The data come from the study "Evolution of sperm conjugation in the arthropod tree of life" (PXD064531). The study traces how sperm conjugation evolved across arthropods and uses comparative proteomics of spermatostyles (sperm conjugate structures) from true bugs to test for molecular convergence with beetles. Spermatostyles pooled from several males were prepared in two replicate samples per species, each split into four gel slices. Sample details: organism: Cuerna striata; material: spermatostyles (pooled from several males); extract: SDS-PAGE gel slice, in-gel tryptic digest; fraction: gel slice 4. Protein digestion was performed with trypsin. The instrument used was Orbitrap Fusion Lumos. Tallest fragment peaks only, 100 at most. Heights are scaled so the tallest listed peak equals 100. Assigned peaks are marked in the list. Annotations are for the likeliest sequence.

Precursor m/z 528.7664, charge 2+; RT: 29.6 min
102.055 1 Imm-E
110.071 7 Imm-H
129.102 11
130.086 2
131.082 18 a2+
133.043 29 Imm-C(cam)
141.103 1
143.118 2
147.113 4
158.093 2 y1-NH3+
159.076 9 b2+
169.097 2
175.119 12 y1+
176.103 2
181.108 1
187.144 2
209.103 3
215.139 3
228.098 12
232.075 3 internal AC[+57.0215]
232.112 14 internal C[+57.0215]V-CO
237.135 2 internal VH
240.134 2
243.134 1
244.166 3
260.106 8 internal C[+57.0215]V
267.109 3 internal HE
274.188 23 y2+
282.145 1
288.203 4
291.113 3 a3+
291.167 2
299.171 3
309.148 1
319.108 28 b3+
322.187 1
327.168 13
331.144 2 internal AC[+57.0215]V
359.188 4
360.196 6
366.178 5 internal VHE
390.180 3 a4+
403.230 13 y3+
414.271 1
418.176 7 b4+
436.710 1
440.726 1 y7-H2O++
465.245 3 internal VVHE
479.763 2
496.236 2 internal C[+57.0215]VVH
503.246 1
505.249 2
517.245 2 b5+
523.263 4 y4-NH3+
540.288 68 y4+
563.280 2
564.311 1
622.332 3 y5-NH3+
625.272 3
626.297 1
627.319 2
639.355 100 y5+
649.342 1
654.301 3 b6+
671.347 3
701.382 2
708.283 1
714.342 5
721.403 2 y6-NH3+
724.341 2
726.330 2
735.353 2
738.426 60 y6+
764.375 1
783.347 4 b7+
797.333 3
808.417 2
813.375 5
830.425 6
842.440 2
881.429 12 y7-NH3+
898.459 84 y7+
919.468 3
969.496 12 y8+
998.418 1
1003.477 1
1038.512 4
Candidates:
1) SAC[+57.0215]VVHEVR, near certain
Molecular formula: C43H73N15O14S | Precursor error: +0.0 ppm | Backbone bonds with an ion: 8 of 8 | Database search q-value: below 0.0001 | Measured neutral mass: 1055.518 Da